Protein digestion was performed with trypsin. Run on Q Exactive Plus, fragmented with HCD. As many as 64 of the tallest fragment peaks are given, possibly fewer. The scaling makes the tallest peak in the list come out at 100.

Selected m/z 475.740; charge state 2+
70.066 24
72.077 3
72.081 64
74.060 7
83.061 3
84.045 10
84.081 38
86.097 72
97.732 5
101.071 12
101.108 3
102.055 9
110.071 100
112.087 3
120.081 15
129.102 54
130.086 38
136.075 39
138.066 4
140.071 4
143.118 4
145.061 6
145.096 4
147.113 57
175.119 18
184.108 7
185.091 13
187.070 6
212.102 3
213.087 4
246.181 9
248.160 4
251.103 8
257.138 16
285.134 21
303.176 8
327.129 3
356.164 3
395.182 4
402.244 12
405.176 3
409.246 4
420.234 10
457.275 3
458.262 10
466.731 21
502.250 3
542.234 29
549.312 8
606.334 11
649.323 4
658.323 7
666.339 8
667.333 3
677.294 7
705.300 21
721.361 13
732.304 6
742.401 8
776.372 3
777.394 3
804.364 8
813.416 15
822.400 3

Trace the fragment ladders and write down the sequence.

The precursor has m/z 475.740 and charge 2+, which gives a neutral mass of 949.465 Da.

y series read C-terminus first; origin at water plus a proton (19.018):
y1 147.113: +128.095 = K
y2 246.181: +99.068 = V
y3 409.246: +163.065 = Y
y5 666.339: +257.093 = a gap that could be C(+57.02) + P, or E + Q
y6 813.416: +147.077 = F
Gap from the last y ion to MH+: 137.06 = H

b ladder, read from the N-terminal end, beginning with a proton (1.007):
b2 285.134: +284.127 = a gap that could be F + H
b4 542.234: +257.100 = a gap that could be A + W, or C(+57.02) + P, or E + Q
b5 705.300: +163.066 = Y
b6 804.364: +99.064 = V
The gap from the last b ion to the whole peptide (MH+, less water) is 128.10, which corresponds to K

Sequence with mass gaps: HF(257.100 Da)YVK.

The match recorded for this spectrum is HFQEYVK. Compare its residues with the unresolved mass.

QE weighs 257.101, for the gap of 257.100.
Total: 949.466 Da calculated, 949.465 Da from the precursor.

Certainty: high, 99%
Matched peaks:
mz,ion
72.081,immonium V
84.045,immonium E-H2O
84.081,immonium K-NH3
101.071,immonium Q
101.108,immonium K
102.055,immonium E
110.071,immonium H
120.081,immonium F
129.102,y1-H2O
130.086,y1-NH3
136.075,immonium Y
147.113,y1
246.181,y2
257.138,a2
285.134,b2
395.182,b3-H2O
405.176,int. FQE
409.246,y3
466.731,precursor-H2O^2+
542.234,b4
649.323,y5-NH3
666.339,y5
705.300,b5
776.372,a6
804.364,b6
813.416,y6